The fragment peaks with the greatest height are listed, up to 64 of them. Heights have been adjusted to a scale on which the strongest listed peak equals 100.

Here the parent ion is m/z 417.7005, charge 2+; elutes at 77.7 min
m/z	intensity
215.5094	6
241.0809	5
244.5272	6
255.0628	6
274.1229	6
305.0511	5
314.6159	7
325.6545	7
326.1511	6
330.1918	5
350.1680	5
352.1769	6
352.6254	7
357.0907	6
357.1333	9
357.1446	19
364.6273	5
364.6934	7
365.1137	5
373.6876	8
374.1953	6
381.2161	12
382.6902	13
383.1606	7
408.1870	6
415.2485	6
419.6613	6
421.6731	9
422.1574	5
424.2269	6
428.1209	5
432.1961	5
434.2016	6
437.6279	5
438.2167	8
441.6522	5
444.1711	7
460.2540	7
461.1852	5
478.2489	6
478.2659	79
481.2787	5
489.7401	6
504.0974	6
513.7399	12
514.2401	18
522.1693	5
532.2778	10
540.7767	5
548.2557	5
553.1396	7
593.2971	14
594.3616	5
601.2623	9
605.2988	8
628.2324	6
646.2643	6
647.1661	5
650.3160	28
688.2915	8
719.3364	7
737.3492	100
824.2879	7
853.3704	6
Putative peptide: PSGDPFSK 99%
Modified residues: none
Elemental formula: C37H55N9O13
Monoisotopic mass: 833.3919 Da
Mass error: -6.6 ppm
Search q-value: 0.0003
Protein: Rab GTPase-binding effector protein 1 (RABEP1, Q15276)
Taxon: Homo sapiens
Measured neutral mass: 833.386 Da
Peaks accounted for:
381.2161	y3
478.2659	y4
593.2971	y5
650.3160	y6
325.6545	y6²⁺
737.3492	y7
357.1446	b4
601.2623	b6
688.2915	b7
460.2540	y4-H2O
719.3364	y7-H2O

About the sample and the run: Species of origin: Homo sapiens. Sample conditions: material: cerebral cortex; clinical group: chronic traumatic encephalopathy; extract: sarkosyl-insoluble fraction. Digestion: trypsin. The experiment used timsTOF Pro as its mass spectrometer.